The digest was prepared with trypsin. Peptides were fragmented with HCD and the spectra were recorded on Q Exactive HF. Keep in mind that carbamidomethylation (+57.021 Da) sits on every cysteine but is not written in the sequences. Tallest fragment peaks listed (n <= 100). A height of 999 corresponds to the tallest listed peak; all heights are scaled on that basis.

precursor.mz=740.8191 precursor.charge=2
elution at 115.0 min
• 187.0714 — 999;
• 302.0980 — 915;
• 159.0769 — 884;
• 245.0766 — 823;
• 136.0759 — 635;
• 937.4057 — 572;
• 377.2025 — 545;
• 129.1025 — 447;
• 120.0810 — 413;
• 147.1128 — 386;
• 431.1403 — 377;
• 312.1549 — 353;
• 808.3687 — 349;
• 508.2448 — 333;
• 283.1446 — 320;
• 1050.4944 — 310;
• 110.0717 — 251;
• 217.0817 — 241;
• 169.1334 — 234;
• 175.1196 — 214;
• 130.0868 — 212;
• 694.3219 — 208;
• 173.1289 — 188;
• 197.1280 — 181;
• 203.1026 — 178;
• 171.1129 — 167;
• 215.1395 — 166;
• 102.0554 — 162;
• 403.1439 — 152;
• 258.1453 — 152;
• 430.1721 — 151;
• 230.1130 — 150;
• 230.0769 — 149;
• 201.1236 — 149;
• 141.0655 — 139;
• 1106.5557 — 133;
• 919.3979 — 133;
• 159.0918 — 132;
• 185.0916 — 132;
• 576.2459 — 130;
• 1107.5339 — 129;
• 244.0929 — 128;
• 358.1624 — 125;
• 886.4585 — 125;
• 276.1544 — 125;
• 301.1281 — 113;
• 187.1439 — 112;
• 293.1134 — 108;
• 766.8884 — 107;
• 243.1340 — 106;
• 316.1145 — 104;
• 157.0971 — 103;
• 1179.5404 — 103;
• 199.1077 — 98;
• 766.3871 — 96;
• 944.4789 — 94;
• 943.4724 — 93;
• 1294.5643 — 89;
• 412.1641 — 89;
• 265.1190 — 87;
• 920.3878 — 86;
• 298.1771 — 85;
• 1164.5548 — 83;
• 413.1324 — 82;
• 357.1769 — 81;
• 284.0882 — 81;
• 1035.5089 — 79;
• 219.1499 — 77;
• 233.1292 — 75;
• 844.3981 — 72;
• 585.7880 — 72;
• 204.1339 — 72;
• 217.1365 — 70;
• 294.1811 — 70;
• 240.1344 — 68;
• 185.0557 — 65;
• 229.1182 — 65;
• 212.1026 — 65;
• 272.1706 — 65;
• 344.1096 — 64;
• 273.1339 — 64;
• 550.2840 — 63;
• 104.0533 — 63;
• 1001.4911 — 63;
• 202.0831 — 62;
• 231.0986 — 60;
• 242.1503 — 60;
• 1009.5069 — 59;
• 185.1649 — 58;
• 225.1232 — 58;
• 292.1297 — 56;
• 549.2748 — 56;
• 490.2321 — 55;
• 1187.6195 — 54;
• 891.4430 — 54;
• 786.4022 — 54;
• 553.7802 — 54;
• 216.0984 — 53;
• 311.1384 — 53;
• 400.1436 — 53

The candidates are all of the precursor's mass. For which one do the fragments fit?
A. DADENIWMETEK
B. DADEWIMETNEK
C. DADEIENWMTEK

C (DADEIENWMTEK). In terms of matched b and y ions, the counts are 9 for A, 8 for B and 13 for C.

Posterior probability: 0.99
Peaks accounted for: 147.1128 = y1; 276.1544 = y2; 377.2025 = y3; 508.2448 = y4; 694.3219 = y5; 808.3687 = y6; 937.4057 = y7; 1050.4944 = y8; 1179.5404 = y9; 1294.5643 = y10; 187.0714 = b2; 302.0980 = b3; 431.1403 = b4; 129.1025 = y1-H2O; 130.0868 = y1-NH3; 258.1453 = y2-H2O; 490.2321 = y4-H2O; 919.3979 = y7-H2O; 920.3878 = y7-NH3; 284.0882 = b3-H2O; 413.1324 = b4-H2O; 159.0769 = a2; 403.1439 = a4; 203.1026 = internal TE-CO; 215.1395 = internal EI-CO; 216.0984 = internal EN-CO; 217.0817 = internal DE-CO; 225.1232 = internal EI-H2O; 231.0986 = internal TE; 243.1340 = internal EI; 244.0929 = internal EN; 245.0766 = internal DE; 273.1339 = internal NW-CO; 301.1281 = internal NW; 316.1145 = internal ADE; 357.1769 = internal IEN; 358.1624 = internal DEI; 412.1641 = internal ENW-H2O; 430.1721 = internal ENW; 102.0554 = imm(E); 104.0533 = imm(M); 159.0918 = imm(W)